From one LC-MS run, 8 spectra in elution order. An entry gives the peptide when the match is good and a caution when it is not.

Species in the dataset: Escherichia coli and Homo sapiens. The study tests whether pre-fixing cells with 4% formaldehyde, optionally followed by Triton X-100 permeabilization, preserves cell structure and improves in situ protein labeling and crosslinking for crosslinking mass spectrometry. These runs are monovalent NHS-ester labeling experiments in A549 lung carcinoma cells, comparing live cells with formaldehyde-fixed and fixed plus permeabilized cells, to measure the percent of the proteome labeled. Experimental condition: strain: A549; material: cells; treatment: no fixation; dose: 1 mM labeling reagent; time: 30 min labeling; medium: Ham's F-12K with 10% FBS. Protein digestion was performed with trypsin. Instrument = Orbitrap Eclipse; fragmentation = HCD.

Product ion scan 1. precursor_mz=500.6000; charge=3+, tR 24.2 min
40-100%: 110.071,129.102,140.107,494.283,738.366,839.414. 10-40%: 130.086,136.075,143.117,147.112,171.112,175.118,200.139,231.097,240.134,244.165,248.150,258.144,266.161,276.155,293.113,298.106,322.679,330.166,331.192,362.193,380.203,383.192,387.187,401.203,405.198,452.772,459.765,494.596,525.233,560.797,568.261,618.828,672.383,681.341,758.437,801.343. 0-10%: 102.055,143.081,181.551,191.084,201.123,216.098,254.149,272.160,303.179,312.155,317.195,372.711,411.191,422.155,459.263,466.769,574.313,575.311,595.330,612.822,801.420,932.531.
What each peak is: {"y1": 147.112, "y2": 276.155, "y3": 405.198, "y4": 568.261, "y5": 681.341, "y6": 738.366, "y7": 839.414, "y9(2+)": 560.797, "b2": 266.161, "b3": 380.203, "b5(2+)": 331.192, "b8": 932.531, "b8(2+)": 466.769, "b10(2+)": 612.822, "y1-H2O": 129.102, "y1-NH3": 130.086, "y2-H2O": 258.144, "y3-H2O": 387.187, "b2-H2O": 248.150, "b3-H2O": 362.193, "b5-NH3(2+)": 322.679, "b6-H2O(2+)": 372.711, "parent-H2O(3+)": 494.596, "int. GI-CO": 143.117, "int. GI": 171.112, "int. TGI-H2O": 254.149, "int. TGI": 272.160, "int. YE": 293.113, "int. YEE": 422.155, "immonium E": 102.055, "immonium H": 110.071, "immonium Y": 136.075}
Sequence: HKNPK[Propionyl]TGIYEEK
Assignment confidence: fairly high
Lower-ranked matches: -
Calculated mass: 1498.7780 Da
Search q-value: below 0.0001

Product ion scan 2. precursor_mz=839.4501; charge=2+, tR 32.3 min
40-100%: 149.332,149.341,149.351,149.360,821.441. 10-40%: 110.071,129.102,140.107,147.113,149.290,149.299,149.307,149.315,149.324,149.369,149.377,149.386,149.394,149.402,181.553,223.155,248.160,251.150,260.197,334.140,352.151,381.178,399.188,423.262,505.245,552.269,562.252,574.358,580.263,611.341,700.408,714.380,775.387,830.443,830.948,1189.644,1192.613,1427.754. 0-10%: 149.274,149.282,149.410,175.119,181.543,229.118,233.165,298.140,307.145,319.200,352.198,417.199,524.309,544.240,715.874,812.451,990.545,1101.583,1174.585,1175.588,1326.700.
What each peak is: {"y1": 147.113, "y2": 248.160, "y3": 319.200, "y5": 574.358, "y9": 990.545, "y11": 1189.644, "y12": 1326.700, "y13": 1427.754, "y13(2+)": 714.380, "b2": 251.150, "b3": 352.198, "b7": 775.387, "b11": 1175.588, "b13(2+)": 715.874, "y1-H2O": 129.102, "y10-NH3": 1101.583, "a2": 223.155, "parent-H2O(2+)": 830.443, "int. STLD": 417.199, "immonium H": 110.071, "parent-H2O(2+)+i": 830.948}
Sequence: HLTHAQSTLDAK[Propionyl]ATK
Assignment confidence: fairly high
Lower-ranked matches: -
Calculated mass: 1676.8846 Da
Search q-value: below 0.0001

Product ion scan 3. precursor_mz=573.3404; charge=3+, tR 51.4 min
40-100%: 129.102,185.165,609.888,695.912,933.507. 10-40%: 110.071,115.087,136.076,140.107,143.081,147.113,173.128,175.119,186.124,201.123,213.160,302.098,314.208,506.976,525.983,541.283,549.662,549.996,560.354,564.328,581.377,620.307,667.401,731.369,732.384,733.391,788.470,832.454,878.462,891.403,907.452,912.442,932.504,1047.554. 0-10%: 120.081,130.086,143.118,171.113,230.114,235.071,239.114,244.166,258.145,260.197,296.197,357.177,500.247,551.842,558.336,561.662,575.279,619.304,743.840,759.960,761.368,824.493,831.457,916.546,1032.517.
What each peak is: {"y1": 175.119, "y5": 581.377, "y9(2+)": 560.354, "y10(2+)": 609.888, "y11(2+)": 667.401, "y12(2+)": 695.912, "y13(2+)": 759.960, "y13(3+)": 506.976, "y14(2+)": 788.470, "y14(3+)": 525.983, "y15(3+)": 549.662, "b2": 143.081, "b6": 500.247, "y9-NH3(2+)": 551.842, "a2": 115.087, "y15(3+)+i": 549.996}
Sequence: AAGKGDVPTK[Propionyl]RPPVLR
Assignment confidence: medium
Lower-ranked matches: -

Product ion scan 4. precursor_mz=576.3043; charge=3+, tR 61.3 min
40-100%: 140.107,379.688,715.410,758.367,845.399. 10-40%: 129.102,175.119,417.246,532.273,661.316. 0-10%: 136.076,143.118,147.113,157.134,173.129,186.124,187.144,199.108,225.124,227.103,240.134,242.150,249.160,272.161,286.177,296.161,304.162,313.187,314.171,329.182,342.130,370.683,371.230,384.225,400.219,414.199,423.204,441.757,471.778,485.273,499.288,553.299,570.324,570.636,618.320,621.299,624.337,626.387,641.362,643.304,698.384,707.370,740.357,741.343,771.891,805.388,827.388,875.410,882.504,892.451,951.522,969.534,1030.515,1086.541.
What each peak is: no ion series assigned
Sequence: no confident match

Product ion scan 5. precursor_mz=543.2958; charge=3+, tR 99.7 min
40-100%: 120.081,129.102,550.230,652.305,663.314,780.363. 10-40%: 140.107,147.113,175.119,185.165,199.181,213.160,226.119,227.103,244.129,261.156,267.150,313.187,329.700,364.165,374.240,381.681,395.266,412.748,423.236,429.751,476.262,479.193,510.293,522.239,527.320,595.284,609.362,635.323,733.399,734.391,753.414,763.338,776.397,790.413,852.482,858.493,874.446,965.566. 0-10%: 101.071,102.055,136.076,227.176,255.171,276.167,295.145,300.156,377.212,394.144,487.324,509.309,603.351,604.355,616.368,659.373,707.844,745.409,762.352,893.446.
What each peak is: {"y1": 147.113, "y3": 364.165, "y4": 479.193, "y5": 550.230, "y6": 663.314, "y7": 776.397, "b2": 244.129, "b6": 753.414, "b6(2+)": 377.212, "b7": 852.482, "b8": 965.566, "y1-H2O": 129.102, "b2-H2O": 226.119, "b2-NH3": 227.103, "a3": 313.187, "int. IAD": 300.156, "int. PLK[Propionyl]": 395.266, "int. PLK[Propionyl]D": 510.293, "int. PLK[Propionyl]DV": 609.362}
Sequence: DKPLK[Propionyl]DVIIADC[Carbamidomethyl]GK
Assignment confidence: medium
Lower-ranked matches: DK[Propionyl]PLKDVIIADC[Carbamidomethyl]GK, very low
These differ only in where the modification sits.

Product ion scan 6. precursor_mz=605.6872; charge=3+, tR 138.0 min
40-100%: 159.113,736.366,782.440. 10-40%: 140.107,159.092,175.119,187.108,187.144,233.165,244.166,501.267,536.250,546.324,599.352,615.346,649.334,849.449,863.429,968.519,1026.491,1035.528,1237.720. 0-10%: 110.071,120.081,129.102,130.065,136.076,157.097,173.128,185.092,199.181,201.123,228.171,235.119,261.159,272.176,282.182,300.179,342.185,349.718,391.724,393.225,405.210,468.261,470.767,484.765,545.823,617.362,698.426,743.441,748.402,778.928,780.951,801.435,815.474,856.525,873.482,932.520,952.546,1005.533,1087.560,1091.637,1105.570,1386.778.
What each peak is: {"y1": 175.119, "y6": 743.441, "y7": 856.525, "y9(2+)": 545.823, "b3(2+)": 157.097, "a2": 228.171, "immonium H": 110.071}
Sequence: K[Propionyl]AGK[Propionyl]LDPHLVLDQLR
Assignment confidence: low
Lower-ranked matches: -

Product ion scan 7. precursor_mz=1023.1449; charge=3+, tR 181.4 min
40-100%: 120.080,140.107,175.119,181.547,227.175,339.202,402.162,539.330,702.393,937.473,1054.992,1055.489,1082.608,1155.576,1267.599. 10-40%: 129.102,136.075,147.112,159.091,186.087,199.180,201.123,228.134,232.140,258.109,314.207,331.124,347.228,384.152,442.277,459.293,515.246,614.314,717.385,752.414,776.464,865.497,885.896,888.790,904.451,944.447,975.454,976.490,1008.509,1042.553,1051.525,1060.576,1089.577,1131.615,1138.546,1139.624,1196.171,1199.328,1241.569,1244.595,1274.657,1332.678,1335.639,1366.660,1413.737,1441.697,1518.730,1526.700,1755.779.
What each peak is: {"y1": 175.119, "y2": 232.140, "y4": 442.277, "y5": 539.330, "y6": 702.393, "y8": 904.451, "y9": 1051.525, "y10": 1138.546, "y11": 1267.599, "y12": 1366.660, "y13": 1526.700, "y15(2+)": 885.896, "y18(2+)": 1054.992, "b4": 331.124, "b5": 402.162, "b6": 515.246, "b7": 614.314, "b5-H2O": 384.152, "int. DAA": 258.109, "int. PGK[Propionyl]": 339.202, "immonium F": 120.080, "immonium Y": 136.075, "y18(2+)+i": 1055.489}
Sequence: SGDAAIVDMVPGK[Propionyl]PM[Oxidation]C[Carbamidomethyl]VESFSDYPPLGR
Assignment confidence: fairly high
Lower-ranked matches: -
Calculated mass: 3066.4137 Da
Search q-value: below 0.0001

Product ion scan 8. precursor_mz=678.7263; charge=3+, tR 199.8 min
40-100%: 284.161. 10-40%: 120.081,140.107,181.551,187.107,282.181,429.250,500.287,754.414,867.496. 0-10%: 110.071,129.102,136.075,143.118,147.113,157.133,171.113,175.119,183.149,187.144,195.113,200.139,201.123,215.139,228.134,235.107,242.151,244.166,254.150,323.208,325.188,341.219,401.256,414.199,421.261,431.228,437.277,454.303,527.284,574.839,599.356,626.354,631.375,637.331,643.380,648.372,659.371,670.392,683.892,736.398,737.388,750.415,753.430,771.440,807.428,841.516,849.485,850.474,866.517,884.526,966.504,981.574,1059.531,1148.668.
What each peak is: {"y2": 187.107, "y3": 284.161, "b2": 228.134, "b3": 341.219, "b4": 454.303, "b6": 626.354, "b7": 754.414, "b8": 867.496, "b10": 1148.668, "b10(2+)": 574.839, "b11(2+)": 648.372, "b12(2+)": 683.892, "y14-H2O(2+)": 753.430, "b3-H2O": 323.208, "b4-NH3": 437.277, "b7-H2O": 736.398, "b7-NH3": 737.388, "b8-H2O": 849.485, "b8-NH3": 850.474, "a2": 200.139, "int. LG-CO": 143.118, "int. LG": 171.113, "int. TL-CO": 187.144, "int. PP": 195.113, "int. TL": 215.139, "int. QI": 242.151, "int. PK[Propionyl]": 282.181, "int. LGDQ": 414.199, "int. PK[Propionyl]F": 429.250, "int. PK[Propionyl]FA": 500.287, "int. PK[Propionyl]FAV": 599.356, "int. PK[Propionyl]FAVA": 670.392, "immonium F": 120.081}
Sequence: QVLLGDQIPK[Propionyl]FAVATLPPA
Assignment confidence: fairly high
Lower-ranked matches: -
Calculated mass: 2033.1561 Da
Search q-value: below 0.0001